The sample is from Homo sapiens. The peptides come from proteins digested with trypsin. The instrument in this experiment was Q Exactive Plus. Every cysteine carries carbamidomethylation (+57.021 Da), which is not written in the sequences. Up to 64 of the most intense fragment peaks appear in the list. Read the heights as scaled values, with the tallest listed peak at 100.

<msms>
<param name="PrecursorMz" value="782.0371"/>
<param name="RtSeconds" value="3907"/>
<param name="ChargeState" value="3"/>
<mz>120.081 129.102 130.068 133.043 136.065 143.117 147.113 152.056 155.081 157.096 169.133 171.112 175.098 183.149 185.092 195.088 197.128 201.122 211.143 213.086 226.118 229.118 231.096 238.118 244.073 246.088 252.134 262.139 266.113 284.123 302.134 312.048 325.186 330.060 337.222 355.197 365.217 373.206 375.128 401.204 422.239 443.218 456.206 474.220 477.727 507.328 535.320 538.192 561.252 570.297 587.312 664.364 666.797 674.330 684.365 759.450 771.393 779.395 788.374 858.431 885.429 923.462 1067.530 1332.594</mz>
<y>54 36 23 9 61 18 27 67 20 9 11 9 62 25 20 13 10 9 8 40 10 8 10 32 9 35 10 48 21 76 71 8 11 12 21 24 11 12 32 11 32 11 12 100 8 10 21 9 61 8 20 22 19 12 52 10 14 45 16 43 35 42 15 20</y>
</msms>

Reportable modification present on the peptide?
Yes, the peptide carries phosphorylation on S14.

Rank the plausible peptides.
ETAVPGPLGIEDIS[+79.9663]PNLSPDDK [confident, 99%]

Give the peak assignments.
147.113 [y1], 262.139 [y2], 474.220 [y4], 561.252 [y5], 674.330 [y6], 788.374 [y7], 885.429 [y8], 443.218 [y8(2+)], 231.096 [b2], 302.134 [b3], 401.204 [b4], 129.102 [y1-18], 456.206 [y4-18], 477.727 [y9-98(2+)], 1067.530 [y10-98], 923.462 [y18-98(2+)], 213.086 [b2-18], 284.123 [b3-18], 373.206 [a4], 252.134 [internal-PGP], 325.186 [internal-PNL], 365.217 [internal-PGPL], 422.239 [internal-PGPLG], 535.320 [internal-PGPLGI]

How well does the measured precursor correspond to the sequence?
Calculation gives m/z 782.0367, hence an error of +0.5 ppm.

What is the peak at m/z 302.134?
mz=302.134; ion=b3; description=the first 3 residues (ETA), charge 1+